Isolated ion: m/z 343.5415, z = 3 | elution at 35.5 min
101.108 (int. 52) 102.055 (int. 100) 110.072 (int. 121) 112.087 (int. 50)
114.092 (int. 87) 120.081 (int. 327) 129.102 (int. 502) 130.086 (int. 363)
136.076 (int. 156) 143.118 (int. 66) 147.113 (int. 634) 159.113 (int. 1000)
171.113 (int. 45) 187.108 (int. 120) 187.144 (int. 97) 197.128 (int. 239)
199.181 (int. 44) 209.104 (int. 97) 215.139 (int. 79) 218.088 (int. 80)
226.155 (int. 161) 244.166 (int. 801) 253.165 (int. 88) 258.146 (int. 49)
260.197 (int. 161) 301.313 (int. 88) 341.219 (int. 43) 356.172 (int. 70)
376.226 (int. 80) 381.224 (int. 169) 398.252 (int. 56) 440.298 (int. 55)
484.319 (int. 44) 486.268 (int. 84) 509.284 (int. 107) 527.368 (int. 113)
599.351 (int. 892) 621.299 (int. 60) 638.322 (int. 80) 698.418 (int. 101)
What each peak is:
101.108 → K immonium
112.087 → R-NH3 immonium
129.102 → y1-H2O
130.086 → y1-NH3
147.113 → y1
226.155 → y2-H2O
244.166 → y2
253.165 → b2-NH3
486.268 → b4
599.351 → b5
698.418 → b6
Proposed sequence: LRTDLVSPK
Reliability: very high
Modified residues: none | Chemical formula: C45H81N13O14 | Mass error: +0.1 ppm | Explained intensity: 49% | Cleavages seen: 5 of 8 | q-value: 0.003 | Protein's organism: Mus musculus | Cleavage: one end was not made by the enzyme | Order not shown by the fragments: L1-D4

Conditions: Taxon: Mus musculus. Experimental condition: strain: C57BL/10J; extract: SDS lysate, MED FASP LysC and trypsin digest. The protein sample was treated with trypsin for digestion. Instrument used: Q Exactive HF. Fragmentation used: HCD.